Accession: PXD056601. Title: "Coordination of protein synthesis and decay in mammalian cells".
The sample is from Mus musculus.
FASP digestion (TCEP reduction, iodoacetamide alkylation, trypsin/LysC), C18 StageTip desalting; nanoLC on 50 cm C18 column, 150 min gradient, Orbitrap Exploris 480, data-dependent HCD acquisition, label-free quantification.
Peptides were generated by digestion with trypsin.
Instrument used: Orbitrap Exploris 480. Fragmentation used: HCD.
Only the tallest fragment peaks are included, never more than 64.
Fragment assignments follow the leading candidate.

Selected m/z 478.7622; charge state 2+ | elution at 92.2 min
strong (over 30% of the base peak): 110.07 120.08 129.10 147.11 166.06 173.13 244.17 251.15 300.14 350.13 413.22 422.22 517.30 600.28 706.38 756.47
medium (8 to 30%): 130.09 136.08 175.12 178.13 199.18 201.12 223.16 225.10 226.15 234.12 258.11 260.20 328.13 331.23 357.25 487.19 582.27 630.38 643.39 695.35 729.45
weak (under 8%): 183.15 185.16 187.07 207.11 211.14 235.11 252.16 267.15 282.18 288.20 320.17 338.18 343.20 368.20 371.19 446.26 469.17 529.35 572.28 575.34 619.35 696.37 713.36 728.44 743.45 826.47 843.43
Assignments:
147.11,y1 +K
244.17,y2 +P
357.25,y3 +L
619.35,y5 +FD
706.38,y6 +S
843.43,y7 +H
422.22,y7^2
251.15,b2 +LH
338.18,b3 +S
600.28,b5 +FD
713.36,b6 +L
129.10,y1-18
130.09,y1-17
226.15,y2-18
413.22,y7-18^2
320.17,b3-18
234.12,b4-18^2
582.27,b5-18
695.35,b6-18
223.16,a2
572.28,a5
183.15,internal-LP-28
207.11,internal-SF-28
211.14,internal-LP
225.10,internal-HS
235.11,internal-SF
350.13,internal-SFD
487.19,internal-HSFD
110.07,immonium H
120.08,immonium F
Sequence: LHSFDLPK [0.99]
Chemical formula: C45H69N11O12
Matched intensity: 62%
Bonds covered: 6 of 7
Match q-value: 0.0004
Species: Mus musculus
Neutral mass: 955.510 Da
Peptide ends: one end was not made by the enzyme
Order taken from the database: F4-D5